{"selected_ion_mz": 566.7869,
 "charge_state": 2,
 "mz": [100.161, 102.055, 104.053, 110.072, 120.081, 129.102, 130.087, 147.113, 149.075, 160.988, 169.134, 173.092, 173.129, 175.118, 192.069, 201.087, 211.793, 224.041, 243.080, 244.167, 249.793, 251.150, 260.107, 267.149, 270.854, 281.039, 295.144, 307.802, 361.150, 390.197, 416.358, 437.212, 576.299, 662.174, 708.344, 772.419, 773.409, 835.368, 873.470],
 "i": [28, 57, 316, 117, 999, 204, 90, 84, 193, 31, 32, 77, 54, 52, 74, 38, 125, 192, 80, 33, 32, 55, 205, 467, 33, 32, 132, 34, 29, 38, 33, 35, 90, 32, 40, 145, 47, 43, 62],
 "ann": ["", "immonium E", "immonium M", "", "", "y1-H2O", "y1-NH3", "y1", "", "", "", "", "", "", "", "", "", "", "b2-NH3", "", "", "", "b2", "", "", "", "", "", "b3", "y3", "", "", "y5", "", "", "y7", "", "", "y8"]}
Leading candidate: MQTPVSVNEK
Probability: 0.99
Mods: none | Elemental formula: C47H81N13O17S | Calculated mass: 1131.5594 Da | Backbone bonds with an ion: 5 of 9 | Stretches of unproven order: M1-Q2, P4-V5, S6-V7, N8-E9

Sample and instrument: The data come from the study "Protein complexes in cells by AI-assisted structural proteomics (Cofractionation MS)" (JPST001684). Taxon: Bacillus subtilis subsp. subtilis str. 168. Sample conditions: strain: 168. The protein sample was treated with trypsin for digestion. Acquired on Q Exactive.